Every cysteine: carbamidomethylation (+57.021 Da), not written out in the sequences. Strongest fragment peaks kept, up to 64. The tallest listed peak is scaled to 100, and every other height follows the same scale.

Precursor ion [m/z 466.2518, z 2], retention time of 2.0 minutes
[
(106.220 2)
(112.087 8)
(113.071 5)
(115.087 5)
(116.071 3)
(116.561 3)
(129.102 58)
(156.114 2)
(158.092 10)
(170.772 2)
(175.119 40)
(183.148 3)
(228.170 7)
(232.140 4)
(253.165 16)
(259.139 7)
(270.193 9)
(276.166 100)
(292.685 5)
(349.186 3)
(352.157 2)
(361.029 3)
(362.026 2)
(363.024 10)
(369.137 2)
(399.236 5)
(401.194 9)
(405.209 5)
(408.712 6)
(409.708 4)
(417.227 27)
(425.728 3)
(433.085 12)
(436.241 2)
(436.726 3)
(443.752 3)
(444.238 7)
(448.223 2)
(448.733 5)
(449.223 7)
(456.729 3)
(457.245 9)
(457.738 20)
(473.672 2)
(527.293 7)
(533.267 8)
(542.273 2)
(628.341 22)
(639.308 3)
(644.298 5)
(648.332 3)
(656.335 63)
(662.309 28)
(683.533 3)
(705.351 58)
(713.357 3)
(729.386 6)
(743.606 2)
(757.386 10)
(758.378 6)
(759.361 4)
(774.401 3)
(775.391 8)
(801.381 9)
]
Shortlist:
- LREQETR | 99%
Modified residues: none
Monoisotopic mass: 930.4883 Da
Share of listed intensity explained: 58%
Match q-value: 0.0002
Neutral mass: 930.489 Da
Peak labels: Imm-R-NH3 at 112.087, y1-NH3 at 158.092, y1 at 175.119, b2-NH3 at 253.165, y2-NH3 at 259.139, b2 at 270.193, y2 at 276.166, b3 at 399.236, y6-NH3(2+) at 401.194, y3 at 405.209, y6(2+) at 409.708, precursor-H2O(2+) at 457.245, precursor-NH3(2+) at 457.738, b4 at 527.293, y4 at 533.267, a5 at 628.341, b5-NH3 at 639.308, y5-H2O at 644.298, b5 at 656.335, y5 at 662.309, a6 at 729.386, b6 at 757.386, y6-NH3 at 801.381

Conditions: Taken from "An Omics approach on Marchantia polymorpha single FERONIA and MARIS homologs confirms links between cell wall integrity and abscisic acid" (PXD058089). Species of origin: Marchantia polymorpha. Conditions of this sample: run type: fraction series; material: thallus with rhizoids; pooled conditions: Tak-1, Tak-2, Mpfer-1, Mpmri-1; extract: strong cation exchange fractionation; fraction: SCX fraction 8. Protein digestion was performed with trypsin. Setup: Q Exactive Plus, HCD.